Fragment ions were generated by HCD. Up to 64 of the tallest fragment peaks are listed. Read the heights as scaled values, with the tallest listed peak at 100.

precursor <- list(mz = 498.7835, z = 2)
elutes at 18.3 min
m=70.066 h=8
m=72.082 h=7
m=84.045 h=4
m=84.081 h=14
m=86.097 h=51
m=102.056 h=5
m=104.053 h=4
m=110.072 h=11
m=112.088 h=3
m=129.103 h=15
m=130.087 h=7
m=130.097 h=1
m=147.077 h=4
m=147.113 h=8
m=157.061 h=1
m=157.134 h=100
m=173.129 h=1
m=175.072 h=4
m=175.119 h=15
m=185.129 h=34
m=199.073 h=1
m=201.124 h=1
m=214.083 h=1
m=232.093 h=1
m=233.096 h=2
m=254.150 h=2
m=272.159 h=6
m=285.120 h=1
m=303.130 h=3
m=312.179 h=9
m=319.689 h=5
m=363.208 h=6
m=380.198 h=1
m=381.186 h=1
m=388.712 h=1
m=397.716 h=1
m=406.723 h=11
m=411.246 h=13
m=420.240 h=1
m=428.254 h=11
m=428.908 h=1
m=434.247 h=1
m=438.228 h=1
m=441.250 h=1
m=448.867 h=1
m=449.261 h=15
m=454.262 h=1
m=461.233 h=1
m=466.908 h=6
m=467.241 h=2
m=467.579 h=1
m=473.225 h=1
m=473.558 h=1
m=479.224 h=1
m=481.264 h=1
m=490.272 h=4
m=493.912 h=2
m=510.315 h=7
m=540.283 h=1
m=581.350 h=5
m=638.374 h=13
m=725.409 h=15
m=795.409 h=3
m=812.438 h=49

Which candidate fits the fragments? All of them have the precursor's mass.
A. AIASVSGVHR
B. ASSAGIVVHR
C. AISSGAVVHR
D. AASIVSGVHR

Candidate C.

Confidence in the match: 0.99
Identified fragments:
175.12 y1
312.18 y2
411.25 y3
510.32 y4
581.35 y5
638.37 y6
319.69 y6(2+)
725.41 y7
363.21 y7(2+)
812.44 y8
406.72 y8(2+)
185.13 b2
272.16 b3
795.41 y8-NH3
397.72 y8-H2O(2+)
454.26 y9-H2O(2+)
254.15 b3-H2O
157.13 a2
490.27 p-NH3(2+)
147.08 int. SS-CO
157.06 int. SS-H2O
173.13 int. IS-CO
175.07 int. SS
201.12 int. IS
214.08 int. SSG-H2O
232.09 int. SSG
303.13 int. SSGA
72.08 Imm-V
86.10 Imm-L/I
110.07 Imm-H
112.09 Imm-R-NH3